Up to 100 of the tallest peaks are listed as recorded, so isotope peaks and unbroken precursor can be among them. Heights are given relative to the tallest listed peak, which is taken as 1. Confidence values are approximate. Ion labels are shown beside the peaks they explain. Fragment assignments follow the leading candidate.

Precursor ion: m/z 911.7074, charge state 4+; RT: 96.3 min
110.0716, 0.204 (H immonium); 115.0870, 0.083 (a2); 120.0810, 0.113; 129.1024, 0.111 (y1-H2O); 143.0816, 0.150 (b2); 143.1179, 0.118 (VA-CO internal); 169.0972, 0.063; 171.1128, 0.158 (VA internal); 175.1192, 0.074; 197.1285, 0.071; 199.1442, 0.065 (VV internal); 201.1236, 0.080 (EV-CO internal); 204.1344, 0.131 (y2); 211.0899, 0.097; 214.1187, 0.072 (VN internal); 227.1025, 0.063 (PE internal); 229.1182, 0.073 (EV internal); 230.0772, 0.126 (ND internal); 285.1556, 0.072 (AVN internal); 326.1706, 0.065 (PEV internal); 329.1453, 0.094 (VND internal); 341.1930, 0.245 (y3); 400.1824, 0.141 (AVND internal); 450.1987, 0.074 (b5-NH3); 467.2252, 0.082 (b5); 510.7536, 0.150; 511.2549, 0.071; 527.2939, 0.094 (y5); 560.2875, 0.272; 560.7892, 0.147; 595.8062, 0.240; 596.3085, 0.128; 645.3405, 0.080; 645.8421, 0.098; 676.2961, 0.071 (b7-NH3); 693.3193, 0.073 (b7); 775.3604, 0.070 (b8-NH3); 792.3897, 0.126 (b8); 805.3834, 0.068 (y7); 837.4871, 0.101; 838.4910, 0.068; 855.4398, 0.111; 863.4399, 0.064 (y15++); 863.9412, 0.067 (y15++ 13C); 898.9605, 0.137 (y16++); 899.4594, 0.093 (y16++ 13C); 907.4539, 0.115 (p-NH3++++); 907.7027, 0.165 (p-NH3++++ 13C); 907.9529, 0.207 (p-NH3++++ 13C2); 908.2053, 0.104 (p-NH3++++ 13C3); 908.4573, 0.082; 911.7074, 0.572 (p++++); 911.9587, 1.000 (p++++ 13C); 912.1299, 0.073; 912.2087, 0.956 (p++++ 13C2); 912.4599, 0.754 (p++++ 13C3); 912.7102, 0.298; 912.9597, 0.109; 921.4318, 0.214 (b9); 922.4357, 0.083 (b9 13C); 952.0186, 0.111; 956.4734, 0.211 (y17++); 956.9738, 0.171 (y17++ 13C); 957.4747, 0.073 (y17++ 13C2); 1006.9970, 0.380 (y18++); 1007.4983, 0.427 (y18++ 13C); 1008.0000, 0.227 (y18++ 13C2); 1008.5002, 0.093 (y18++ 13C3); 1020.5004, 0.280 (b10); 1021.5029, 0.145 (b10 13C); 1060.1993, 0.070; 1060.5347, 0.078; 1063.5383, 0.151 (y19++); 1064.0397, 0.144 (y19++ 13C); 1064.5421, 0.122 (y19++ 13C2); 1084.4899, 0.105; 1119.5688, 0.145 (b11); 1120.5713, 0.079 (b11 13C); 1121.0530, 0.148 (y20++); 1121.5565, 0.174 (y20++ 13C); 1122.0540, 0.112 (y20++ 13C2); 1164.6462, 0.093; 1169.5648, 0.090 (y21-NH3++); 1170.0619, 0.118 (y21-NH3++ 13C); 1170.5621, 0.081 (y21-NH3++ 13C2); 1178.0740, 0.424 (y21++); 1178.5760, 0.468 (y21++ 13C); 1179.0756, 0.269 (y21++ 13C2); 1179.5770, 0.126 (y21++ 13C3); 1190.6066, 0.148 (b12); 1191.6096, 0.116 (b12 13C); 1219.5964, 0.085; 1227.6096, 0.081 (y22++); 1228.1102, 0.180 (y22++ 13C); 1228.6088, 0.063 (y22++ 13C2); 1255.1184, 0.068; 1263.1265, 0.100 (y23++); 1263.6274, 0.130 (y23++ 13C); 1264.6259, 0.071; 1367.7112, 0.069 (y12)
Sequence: AALN[Ammonia-loss]NPEVEVVAVNDLTDANMLAHLLQYDSVHGK
Certainty: 0.35
Could also be: AALNN[Ammonia-loss]PEVEVVAVNDLTDANMLAHLLQYDSVHGK, probability 0.35
Observed mass: 3642.800 Da

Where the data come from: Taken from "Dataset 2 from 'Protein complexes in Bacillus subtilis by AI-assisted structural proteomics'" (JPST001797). The sample was prepared from Bacillus subtilis subsp. subtilis str. 168. Recorded for this sample: strain: 168; material: cell debris (insoluble fraction); treatment: in-cell crosslinking with DSSO; fraction: SCX 5, SEC 7. Digest: trypsin. The experiment used Q Exactive HF as its mass spectrometer.